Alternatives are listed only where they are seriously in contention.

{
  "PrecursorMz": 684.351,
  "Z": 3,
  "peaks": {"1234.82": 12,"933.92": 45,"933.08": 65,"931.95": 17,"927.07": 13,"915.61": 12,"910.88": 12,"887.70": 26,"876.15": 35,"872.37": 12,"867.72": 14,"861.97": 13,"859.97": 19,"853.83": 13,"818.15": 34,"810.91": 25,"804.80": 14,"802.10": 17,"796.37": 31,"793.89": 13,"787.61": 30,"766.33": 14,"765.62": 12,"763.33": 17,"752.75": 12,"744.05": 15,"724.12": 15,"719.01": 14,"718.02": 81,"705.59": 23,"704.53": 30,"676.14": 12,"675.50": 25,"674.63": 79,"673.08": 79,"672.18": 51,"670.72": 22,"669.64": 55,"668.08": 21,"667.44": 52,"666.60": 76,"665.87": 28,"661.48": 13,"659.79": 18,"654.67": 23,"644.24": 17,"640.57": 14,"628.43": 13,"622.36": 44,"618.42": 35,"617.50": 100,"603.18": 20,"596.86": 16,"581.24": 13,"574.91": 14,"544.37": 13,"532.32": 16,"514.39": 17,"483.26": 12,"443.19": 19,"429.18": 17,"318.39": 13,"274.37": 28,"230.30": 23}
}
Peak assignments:
ion	m/z
y3	318.39
y6	617.50
y7	704.53
y15(2+)	796.37
b5	532.32
b6	661.48
b8	887.70
b10(2+)	544.37
b11	1234.82
b12(2+)	674.63
b13(2+)	718.02
b15(2+)	810.91
b16(2+)	867.72
b5-H2O	514.39
b15-H2O(2+)	802.10
b17-H2O(2+)	915.61
y6+i	618.42
First choice: EISMAELLEAFLSGELNGK, 90%
Modifications: none | Formula: C90H147N21O31S | Theoretical neutral mass: 2050.0293 Da | Share of listed intensity explained: 31% | Measured neutral mass: 2050.031 Da | Residues the ladder does not order: E1-M4, E9-A10, G14-E15, N17-K19

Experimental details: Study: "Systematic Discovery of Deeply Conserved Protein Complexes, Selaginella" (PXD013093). The sample was sourced from Selaginella moellendorffii. Conditions of this sample: run type: fraction series; material: green tissue; extract: native protein extract, size exclusion chromatography; fraction: SEC fraction 23. The proteins underwent trypsin digestion. Instrument: Orbitrap Fusion Lumos. The fragment scans are low resolution (about ±0.5 m/z).